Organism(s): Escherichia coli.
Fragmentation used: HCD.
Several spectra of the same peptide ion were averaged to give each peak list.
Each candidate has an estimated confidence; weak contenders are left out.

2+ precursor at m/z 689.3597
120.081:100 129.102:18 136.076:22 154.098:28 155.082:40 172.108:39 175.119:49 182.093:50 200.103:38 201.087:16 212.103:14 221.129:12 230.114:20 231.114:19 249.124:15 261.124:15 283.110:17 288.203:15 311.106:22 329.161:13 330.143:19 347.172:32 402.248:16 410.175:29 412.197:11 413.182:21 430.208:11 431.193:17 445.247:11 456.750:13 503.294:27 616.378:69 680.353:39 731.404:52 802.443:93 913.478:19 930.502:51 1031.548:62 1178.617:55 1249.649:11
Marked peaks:
immonium F: 120.081
a2: 172.108
y1: 175.119
b2-H2O: 182.093
b2: 200.103
internal TQ-H2O: 212.103
internal FT-CO: 221.129
internal TQ: 230.114
internal FT-H2O: 231.114
internal FT: 249.124
y2: 288.203
b3-H2O: 329.161
b3-NH3: 330.143
b3: 347.172
y3: 402.248
b4-H2O: 430.208
b4-NH3: 431.193
y8-H2O^2+: 456.750
y4: 503.294
y5: 616.378
prec-H2O^2+: 680.353
y6: 731.404
y7: 802.443
y8-NH3: 913.478
y8: 930.502
y9: 1031.548
y10: 1178.617
y11: 1249.649
Call: QAFTQADLTNLR
Estimated confidence: confident, 99%
Modifications: none
Species: Escherichia coli